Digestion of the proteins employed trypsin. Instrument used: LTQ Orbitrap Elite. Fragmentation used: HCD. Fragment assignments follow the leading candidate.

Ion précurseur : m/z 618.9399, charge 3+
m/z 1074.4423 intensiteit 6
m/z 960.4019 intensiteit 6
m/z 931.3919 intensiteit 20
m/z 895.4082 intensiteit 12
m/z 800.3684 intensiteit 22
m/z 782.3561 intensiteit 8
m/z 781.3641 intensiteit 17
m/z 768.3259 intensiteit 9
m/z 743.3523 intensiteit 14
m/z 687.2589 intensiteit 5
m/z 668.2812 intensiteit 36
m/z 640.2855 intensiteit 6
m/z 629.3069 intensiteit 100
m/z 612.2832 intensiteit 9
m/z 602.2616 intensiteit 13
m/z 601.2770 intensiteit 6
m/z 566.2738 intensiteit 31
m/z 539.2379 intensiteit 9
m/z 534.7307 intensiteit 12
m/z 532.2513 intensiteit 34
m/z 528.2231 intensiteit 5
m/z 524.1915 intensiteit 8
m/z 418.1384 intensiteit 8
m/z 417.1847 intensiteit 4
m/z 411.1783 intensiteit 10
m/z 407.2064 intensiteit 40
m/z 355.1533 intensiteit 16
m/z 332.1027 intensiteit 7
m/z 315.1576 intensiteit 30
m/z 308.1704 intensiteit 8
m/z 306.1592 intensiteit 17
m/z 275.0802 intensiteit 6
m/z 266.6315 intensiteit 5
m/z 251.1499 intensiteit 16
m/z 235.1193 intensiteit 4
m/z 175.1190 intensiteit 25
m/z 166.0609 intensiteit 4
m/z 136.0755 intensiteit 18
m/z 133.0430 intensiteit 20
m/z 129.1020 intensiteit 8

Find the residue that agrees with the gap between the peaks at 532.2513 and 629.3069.
Here the gap is 97.0556, a match for proline (P) with its residue mass of 97.0528.

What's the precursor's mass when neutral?
Subtract 1.00728 from the m/z and multiply the result by 3: 1853.798 Da.

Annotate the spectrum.
imm C(cam) (133.0430), y1 (175.1190), b2 (251.1499), y4^2 (266.6315), internal NC(+57.02) (275.0802), y2 (306.1592), y5^2 (315.1576), internal NC(+57.02)G (332.1027), b3 (411.1783), internal C(+57.02)QE (418.1384), b8^2 (528.2231), y4 (532.2513), b4 (539.2379), y5-NH3 (612.2832), y5 (629.3069), a5 (640.2855), b5 (668.2812), y6 (743.3523), b6 (781.3641), y7-H2O (782.3561), y7 (800.3684), b7 (895.4082), y8 (960.4019), y9 (1074.4423)

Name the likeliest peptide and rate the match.
LHC(+57.02)QEINC(+57.02)GNPPEMR (0.99)